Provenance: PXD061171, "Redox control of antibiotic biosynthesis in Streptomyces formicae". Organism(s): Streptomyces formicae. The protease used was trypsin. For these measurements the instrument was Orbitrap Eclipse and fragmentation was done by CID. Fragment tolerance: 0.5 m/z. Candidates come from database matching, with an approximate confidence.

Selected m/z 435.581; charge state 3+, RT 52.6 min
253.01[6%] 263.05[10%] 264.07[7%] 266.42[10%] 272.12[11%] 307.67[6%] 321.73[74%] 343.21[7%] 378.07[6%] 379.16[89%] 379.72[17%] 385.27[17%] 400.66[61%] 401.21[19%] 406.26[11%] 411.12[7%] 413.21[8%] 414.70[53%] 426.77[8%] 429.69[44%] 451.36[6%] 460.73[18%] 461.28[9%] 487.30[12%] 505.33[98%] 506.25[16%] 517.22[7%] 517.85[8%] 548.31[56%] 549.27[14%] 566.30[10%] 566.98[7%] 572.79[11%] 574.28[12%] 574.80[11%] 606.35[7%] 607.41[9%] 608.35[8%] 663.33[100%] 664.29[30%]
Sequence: [TMTpro]-TVHDYLPR
Assignment confidence: very strong, 99%
Modifications: a TMTpro tag on the N-terminus; Theoretical neutral mass: 1303.7209 Da; Intensity explained: 73%; Bond coverage: 7 of 7; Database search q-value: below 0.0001; From protein: Serine phosphatase RsbU, regulator of sigma subunit (KY5_5192, A0A291QEI0); Organism: Streptomyces formicae; Observed mass: 1303.721 Da; Residues the ladder does not order: none
Marked peaks: 272.12: y_2; 385.27: y_3; 548.31: y_4; 663.33: y_5; 400.66: y_6^2+; 406.26: b_1; 505.33: b_2; 321.73: b_3^2+; 379.16: b_4^2+; 460.73: b_5^2+; 517.22: b_6^2+; 566.30: b_7^2+; 487.30: b_2-H2O; 429.69: p-H2O^3+; 506.25: b_2 13C; 549.27: y_4 13C; 664.29: y_5 13C